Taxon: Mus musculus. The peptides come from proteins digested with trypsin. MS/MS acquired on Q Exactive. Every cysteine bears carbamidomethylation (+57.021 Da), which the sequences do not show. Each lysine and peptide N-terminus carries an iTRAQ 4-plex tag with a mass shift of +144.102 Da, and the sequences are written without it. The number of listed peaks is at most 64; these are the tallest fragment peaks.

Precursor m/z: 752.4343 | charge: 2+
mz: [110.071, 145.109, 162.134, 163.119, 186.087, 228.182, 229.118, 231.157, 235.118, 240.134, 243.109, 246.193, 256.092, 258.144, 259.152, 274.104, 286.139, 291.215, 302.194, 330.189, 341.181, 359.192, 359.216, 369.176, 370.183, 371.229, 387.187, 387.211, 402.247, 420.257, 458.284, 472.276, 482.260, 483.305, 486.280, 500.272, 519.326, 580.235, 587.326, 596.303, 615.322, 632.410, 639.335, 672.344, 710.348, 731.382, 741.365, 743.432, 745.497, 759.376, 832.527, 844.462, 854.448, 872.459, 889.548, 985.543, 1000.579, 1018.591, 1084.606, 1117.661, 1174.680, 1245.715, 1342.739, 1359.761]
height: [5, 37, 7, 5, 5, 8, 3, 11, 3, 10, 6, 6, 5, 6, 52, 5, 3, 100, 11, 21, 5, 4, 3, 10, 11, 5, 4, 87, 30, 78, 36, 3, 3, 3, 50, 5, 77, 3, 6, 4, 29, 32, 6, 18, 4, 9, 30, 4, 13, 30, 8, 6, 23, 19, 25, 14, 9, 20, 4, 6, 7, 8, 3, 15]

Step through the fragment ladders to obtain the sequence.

The precursor appears at m/z 752.4343 with charge 2+; its neutral mass is 1502.854 Da.

y series, C-terminal end first, starting from the mass of water plus a proton (19.018):
y1 291.215: +272.197 = K(+144.10)
y2 420.257: +129.042 = E
y3 519.326: +99.069 = V
y4 632.410: +113.084 = L/I
y5 745.497: +113.087 = L/I
y6 832.527: +87.030 = S
y7 889.548: +57.021 = G
y8 1018.591: +129.043 = E
y9 1117.661: +99.070 = V
y10 1174.680: +57.019 = G
y11 1245.715: +71.035 = A
Spacing between the final y ion and MH+: 258.15 = N with the terminal +144.10

Start at 1.007 (a proton) and follow the b series from the N-terminus:
b1 259.152: +258.145 = N with the terminal +144.10
b2 330.189: +71.037 = A
b3 387.211: +57.022 = G
b4 486.280: +99.069 = V
b5 615.322: +129.042 = E
b6 672.344: +57.022 = G
b7 759.376: +87.032 = S
b8 872.459: +113.083 = L/I
b9 985.543: +113.084 = L/I
b10 1084.606: +99.063 = V
Between the last b ion and the whole peptide (MH+ - H2O): 401.24 = perhaps E + K(+144.10) (order unknown)

With a calculated mass of 1502.855 Da, NAGVEGSLIVEK is the matched peptide. The steps do not tell L from I, so the letters chosen there are not shown by the ladders.

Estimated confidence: confident
Explained peaks: {"y1": 291.22, "b3": 387.21, "y2": 420.26, "y3": 519.33, "b1": 259.15, "b4": 486.28, "tag ion": 145.11, "a4": 458.28, "y4": 632.41, "y2-H2O": 402.25, "b7": 759.38, "b7-H2O": 741.37, "b5": 615.32, "y7": 889.55, "b8-H2O": 854.45, "b2": 330.19, "y8": 1018.59, "b8": 872.46, "b6": 672.34, "b9": 985.54, "y5": 745.50, "a2": 302.19, "a1": 231.16, "b3-NH3": 370.18, "GSL-H2O internal": 240.13, "a7": 731.38, "y8-H2O": 1000.58, "y11": 1245.72, "y6": 832.53, "y10": 1174.68, "GSL internal": 258.14, "y9": 1117.66, "a8": 844.46, "a5": 587.33, "EGS internal": 274.10, "EGS-H2O internal": 256.09, "GSLI internal": 371.23, "EGSL internal": 387.19, "precursor-H2O^2+": 743.43, "b10": 1084.61, "VE internal": 229.12, "GVE internal": 286.14, "a3": 359.22}